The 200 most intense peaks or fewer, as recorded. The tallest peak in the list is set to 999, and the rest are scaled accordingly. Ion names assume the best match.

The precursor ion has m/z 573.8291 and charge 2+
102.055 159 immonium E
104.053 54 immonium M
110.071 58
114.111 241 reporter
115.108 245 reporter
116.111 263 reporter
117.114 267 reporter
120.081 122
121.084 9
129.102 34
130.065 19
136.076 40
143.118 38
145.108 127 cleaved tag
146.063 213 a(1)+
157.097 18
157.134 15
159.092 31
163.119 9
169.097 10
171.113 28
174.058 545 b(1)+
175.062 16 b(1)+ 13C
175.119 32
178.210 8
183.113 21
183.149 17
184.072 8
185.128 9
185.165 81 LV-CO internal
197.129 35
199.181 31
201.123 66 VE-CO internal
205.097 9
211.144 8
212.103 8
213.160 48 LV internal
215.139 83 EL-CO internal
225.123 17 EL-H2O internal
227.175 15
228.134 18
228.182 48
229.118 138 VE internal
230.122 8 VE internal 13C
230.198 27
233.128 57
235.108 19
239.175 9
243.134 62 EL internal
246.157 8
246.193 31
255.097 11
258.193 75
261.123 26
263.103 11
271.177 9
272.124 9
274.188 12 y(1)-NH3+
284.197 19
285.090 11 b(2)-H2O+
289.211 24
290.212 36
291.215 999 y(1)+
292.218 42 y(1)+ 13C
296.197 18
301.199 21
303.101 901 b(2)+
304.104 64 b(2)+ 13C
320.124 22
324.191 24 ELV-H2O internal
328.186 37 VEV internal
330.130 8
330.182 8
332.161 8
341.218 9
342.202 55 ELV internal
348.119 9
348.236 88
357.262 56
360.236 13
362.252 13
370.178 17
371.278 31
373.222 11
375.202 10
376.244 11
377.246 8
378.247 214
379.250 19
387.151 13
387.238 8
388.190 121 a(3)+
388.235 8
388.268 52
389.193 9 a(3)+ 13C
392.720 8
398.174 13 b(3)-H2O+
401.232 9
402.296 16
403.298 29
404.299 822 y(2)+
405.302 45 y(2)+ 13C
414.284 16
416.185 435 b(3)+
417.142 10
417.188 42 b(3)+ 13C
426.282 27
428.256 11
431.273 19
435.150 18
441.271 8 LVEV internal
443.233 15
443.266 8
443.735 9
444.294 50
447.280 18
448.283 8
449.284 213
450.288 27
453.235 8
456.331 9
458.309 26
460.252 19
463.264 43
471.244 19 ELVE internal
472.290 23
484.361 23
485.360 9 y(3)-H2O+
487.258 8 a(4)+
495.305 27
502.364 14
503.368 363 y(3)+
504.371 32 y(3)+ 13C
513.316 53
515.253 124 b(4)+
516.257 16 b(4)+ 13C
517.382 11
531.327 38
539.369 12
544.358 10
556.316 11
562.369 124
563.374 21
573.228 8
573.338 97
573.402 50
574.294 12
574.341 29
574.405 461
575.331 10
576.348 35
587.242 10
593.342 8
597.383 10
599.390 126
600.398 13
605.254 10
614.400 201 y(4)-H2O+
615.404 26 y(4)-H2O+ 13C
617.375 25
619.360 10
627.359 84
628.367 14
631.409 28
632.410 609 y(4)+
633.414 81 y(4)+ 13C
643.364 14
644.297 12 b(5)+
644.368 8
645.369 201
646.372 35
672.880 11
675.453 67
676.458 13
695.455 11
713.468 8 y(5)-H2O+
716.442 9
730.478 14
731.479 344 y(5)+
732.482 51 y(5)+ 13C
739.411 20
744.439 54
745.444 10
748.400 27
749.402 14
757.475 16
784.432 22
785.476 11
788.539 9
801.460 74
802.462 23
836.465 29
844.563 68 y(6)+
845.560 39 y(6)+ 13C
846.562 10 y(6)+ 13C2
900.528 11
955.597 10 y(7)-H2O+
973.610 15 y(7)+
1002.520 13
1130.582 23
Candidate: (+42.01)-MELVEVLK(+144.10)
Posterior probability: 0.99
PTMs: acetylation on the N-terminus and an iTRAQ 4-plex tag on K8
Elemental formula: C49[13C]3H91N10[15N]O15S
Calculated mass: 1145.6488 Da
Precursor mass error: -4.5 ppm
Cleavages seen: 7 of 7
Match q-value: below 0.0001
From protein: NADH dehydrogenase [ubiquinone] 1 alpha subcomplex subunit 12 (Ndufa12, Q7TMF3)
Residues: 1-8
Protein's organism: Mus musculus
Neutral mass: 1145.644 Da
Order not shown by the fragments: none

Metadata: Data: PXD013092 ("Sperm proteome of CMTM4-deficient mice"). Organism: Mus musculus. Sample details: material: sperm; itraq mix: Cmtm4 knockout and wild type. The sample was digested using trypsin. Note that the instrument was Q Exactive.